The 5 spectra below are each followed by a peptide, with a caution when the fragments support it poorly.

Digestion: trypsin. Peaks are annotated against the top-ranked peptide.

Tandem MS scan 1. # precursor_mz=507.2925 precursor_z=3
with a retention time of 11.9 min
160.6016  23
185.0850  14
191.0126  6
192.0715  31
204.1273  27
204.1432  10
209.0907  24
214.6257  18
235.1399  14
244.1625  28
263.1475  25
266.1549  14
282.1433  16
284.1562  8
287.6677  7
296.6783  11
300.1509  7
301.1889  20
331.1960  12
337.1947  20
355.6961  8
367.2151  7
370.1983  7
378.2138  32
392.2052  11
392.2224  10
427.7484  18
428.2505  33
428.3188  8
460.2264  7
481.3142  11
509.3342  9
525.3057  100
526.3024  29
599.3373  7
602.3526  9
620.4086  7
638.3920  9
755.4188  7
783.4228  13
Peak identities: 214.6257 is y4++, 244.1625 is y2, 282.1433 is int. PPS, 331.1960 is y3, 337.1947 is b3, 392.2052 is b7++, 428.2505 is y4, 525.3057 is y5, 602.3526 is b6-H2O, 638.3920 is y6, 755.4188 is a7, 783.4228 is b7
Best hit: AHKPSVYVLPPSPK
Match confidence: 99%
Modifications: none; Elemental formula: C72H114N18O18; Bond coverage: 7 of 13

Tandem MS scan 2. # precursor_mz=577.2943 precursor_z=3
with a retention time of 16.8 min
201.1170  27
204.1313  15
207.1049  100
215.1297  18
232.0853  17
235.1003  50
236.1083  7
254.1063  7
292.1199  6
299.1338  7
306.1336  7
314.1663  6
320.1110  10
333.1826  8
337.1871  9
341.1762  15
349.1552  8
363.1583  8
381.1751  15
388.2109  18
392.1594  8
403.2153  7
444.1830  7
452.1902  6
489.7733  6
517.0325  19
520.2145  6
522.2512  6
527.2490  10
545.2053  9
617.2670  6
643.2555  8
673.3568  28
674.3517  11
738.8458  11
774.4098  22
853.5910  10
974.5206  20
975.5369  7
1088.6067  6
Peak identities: 337.1871 is y5++, 673.3568 is y5, 774.4098 is y6, 974.5206 is y8
Best hit: YAASSYLSLTPDKWK
Match confidence: 60%

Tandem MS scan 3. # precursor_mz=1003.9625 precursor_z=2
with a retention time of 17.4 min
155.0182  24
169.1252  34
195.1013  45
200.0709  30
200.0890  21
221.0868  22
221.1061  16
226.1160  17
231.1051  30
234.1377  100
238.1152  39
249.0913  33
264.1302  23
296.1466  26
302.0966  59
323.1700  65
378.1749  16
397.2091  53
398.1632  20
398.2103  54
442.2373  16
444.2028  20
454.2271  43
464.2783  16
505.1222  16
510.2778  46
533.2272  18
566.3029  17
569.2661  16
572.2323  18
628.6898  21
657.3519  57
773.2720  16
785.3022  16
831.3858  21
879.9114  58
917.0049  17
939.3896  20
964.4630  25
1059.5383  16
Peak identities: 249.0913 is b2, 302.0966 is int. EDG, 323.1700 is int. PPQ, 397.2091 is y3, 454.2271 is int. PQLD, 657.3519 is y5, 831.3858 is y14++, 879.9114 is y15++, 964.4630 is y8
Best hit: M[Oxidation]TPPQLDEDGSYFLYSK
Match confidence: 90%
Modifications: oxidation on M1; Elemental formula: C90H131N19O31S; Bond coverage: 5 of 16

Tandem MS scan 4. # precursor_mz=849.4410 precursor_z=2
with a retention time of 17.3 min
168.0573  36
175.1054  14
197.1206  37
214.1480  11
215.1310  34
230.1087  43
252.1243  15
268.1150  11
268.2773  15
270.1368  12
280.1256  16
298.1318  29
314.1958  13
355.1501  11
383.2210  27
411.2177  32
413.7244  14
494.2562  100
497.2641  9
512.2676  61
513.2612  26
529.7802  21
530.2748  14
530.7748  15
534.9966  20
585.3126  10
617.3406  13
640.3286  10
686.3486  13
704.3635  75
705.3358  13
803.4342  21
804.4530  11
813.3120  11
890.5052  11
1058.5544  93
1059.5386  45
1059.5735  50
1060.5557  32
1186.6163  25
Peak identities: 280.1256 is b3-H2O, 411.2177 is b4, 494.2562 is b5-H2O, 512.2676 is b5, 529.7802 is y11++, 617.3406 is y6, 640.3286 is b6, 686.3486 is y7-H2O, 704.3635 is y7, 803.4342 is y8, 1058.5544 is y11, 1186.6163 is y12
Best hit: [Gln->pyro-Glu]-QSVLTQPASVSGSLGQR
Match confidence: 90%
Modifications: cyclisation to pyroglutamate on the N-terminus; Elemental formula: C71H120N22O26; Bond coverage: 6 of 16

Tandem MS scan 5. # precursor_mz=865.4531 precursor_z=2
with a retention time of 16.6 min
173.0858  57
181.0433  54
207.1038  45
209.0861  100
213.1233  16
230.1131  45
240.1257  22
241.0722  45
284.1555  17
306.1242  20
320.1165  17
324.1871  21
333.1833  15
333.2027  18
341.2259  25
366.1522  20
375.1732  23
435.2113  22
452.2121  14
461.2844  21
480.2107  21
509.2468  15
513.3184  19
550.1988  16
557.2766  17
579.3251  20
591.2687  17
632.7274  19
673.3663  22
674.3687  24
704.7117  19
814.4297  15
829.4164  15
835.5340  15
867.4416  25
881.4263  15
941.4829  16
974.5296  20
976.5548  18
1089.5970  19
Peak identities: 375.1732 is b4-H2O, 452.2121 is a5, 461.2844 is y3, 480.2107 is b5, 673.3663 is y5, 974.5296 is y8
Best hit: YAASSYLSLTPDKWK
Match confidence: 90%
Modifications: none; Elemental formula: C81H120N18O24; Bond coverage: 4 of 14